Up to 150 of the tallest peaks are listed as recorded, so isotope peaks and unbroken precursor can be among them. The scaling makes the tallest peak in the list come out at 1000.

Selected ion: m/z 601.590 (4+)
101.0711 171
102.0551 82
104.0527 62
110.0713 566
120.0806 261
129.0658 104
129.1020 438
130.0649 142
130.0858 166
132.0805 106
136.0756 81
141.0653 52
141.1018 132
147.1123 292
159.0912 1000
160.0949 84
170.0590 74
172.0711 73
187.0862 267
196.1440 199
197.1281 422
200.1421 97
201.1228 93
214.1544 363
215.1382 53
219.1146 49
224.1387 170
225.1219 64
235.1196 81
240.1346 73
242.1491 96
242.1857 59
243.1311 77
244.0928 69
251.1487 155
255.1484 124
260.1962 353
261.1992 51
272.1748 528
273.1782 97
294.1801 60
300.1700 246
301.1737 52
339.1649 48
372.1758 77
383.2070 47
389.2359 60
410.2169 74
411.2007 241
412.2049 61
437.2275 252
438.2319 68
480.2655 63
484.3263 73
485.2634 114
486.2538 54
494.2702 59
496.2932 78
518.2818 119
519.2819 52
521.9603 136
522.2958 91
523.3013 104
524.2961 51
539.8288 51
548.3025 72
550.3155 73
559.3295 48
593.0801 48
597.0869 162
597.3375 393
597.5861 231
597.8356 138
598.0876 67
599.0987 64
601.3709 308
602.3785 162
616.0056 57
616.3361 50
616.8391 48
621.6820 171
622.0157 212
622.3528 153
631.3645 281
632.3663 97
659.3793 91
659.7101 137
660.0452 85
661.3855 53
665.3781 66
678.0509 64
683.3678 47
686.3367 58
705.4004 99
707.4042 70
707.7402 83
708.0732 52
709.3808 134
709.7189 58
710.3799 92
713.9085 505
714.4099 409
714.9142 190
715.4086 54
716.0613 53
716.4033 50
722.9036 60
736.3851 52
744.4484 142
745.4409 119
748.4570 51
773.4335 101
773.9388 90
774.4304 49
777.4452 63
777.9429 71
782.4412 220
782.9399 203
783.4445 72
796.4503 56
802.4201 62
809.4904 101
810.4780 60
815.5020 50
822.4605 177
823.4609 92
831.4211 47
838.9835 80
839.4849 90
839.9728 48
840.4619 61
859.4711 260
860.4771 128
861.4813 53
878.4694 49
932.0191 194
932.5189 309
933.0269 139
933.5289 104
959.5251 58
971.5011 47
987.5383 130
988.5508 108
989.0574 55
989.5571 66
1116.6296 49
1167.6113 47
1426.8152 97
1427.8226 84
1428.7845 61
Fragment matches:
147.1123	y1
260.1962	y2
389.2359	y3
518.2818	y4
631.3645	y5
744.4484	y6
859.4711	y7
987.5383	y8
494.2702	y8²⁺
665.3781	y11²⁺
1426.8152	y12
713.9085	y12²⁺
782.4412	y13²⁺
521.9603	y13³⁺
838.9835	y14²⁺
932.0191	y15²⁺
621.6820	y15³⁺
659.3793	y16³⁺
242.1491	b2
840.4619	b6
129.1020	y1-H2O
130.0858	y1-NH3
242.1857	y2-H2O
485.2634	y8-H2O²⁺
705.4004	y12-NH3²⁺
773.4335	y13-H2O²⁺
224.1387	b2-H2O
225.1219	b2-NH3
410.2169	b3-H2O
411.2007	b3-NH3
523.3013	b4-H2O
709.3808	b5-H2O
822.4605	b6-H2O
959.5251	b7-H2O
480.2655	b7-H2O²⁺
878.4694	b14-NH3²⁺
101.0711	a1
214.1544	a2
597.0869	precursor-H2O⁴⁺
597.3375	precursor-NH3⁴⁺
197.1281	int(TL-H2O)
215.1382	int(TL)
235.1196	int(HP)
243.1311	int(LE)
244.0928	int(QD)
251.1487	int(LH)
272.1748	int(LW-CO)
300.1700	int(LW)
372.1758	int(LEE)
437.2275	int(WLH)
550.3155	int(IWLH)
683.3678	int(PTLKQD)
102.0551	imm. E
110.0713	imm. H
159.0912	imm. W
160.0949	imm. W+i
261.1992	y2+i
273.1782	int(LW-CO)+i
301.1737	int(LW)+i
412.2049	b3-NH3+i
438.2319	int(WLH)+i
519.2819	y4+i
522.2958	y13³⁺+i
597.5861	precursor-NH3⁴⁺+i
597.8356	precursor-NH3⁴⁺+2i
598.0876	precursor-NH3⁴⁺+3i
622.0157	y15³⁺+i
622.3528	y15³⁺+2i
632.3663	y5+i
659.7101	y16³⁺+i
660.0452	y16³⁺+2i
710.3799	b5-H2O+i
714.4099	y12²⁺+i
714.9142	y12²⁺+2i
773.9388	y13-H2O²⁺+i
782.9399	y13²⁺+i
783.4445	y13²⁺+2i
823.4609	b6-H2O+i
839.4849	y14²⁺+i
860.4771	y7+i
861.4813	y7+2i
932.5189	y15²⁺+i
933.0269	y15²⁺+2i
933.5289	y15²⁺+3i
1427.8226	y12+i
Proposed sequence: QLWIWLHPTLKQDILEEIK (99%)
PTMs: none; Elemental formula: C115H179N27O29; Calculated mass: 2402.3362 Da; From protein: Ribonucleases P/MRP protein subunit POP1 (POP1, Q99575); Stretches of unproven order: Q1-L2, T9-K11

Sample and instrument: Derived from Homo sapiens. Recorded for this sample: extract: whole proteome; method: triplex SILAC (light/medium/heavy), basic reversed-phase fractionation, Q Exactive; silac mix: light lenalidomide 1 uM, medium lenalidomide 10 uM, heavy DMSO; fraction: 09. Enzymatic digestion was performed using trypsin. The technique used to fragment the peptides was HCD.